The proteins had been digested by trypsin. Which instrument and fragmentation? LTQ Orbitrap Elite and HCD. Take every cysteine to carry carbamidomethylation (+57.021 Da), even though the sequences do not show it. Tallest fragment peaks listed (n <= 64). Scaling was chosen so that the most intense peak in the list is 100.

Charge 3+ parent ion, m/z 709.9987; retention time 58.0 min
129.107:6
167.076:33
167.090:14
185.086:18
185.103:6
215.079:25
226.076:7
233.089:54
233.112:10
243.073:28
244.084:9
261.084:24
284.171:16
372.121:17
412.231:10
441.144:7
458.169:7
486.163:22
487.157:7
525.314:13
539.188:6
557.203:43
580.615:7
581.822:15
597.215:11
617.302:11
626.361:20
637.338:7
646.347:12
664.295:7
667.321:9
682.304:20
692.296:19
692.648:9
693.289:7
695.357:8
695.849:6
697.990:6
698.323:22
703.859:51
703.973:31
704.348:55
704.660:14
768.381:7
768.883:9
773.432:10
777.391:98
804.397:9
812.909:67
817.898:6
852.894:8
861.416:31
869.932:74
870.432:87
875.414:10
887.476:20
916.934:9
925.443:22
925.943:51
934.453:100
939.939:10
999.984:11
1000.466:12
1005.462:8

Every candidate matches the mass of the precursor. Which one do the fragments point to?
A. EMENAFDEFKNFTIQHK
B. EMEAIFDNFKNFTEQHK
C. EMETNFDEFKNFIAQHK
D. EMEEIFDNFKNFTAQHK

EMENAFDEFKNFTIQHK, choice A. Matched fragment ions of the b and y series: 13 for A, 6 for B, 6 for C and 5 for D.

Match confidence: secure, 99%
Fragment ions:
284.171 y2
412.231 y3
525.314 y4
626.361 y5
773.432 y6
887.476 y7
581.822 y9++
646.347 y10++
703.859 y11++
777.391 y12++
812.909 y13++
869.932 y14++
934.453 y15++
637.338 y10-H2O++
768.381 y12-H2O++
768.883 y12-NH3++
804.397 y13-NH3++
861.416 y14-NH3++
925.443 y15-H2O++
925.943 y15-NH3++
372.121 b3-H2O
486.163 b4-H2O
557.203 b5-H2O
870.432 y14++ isotope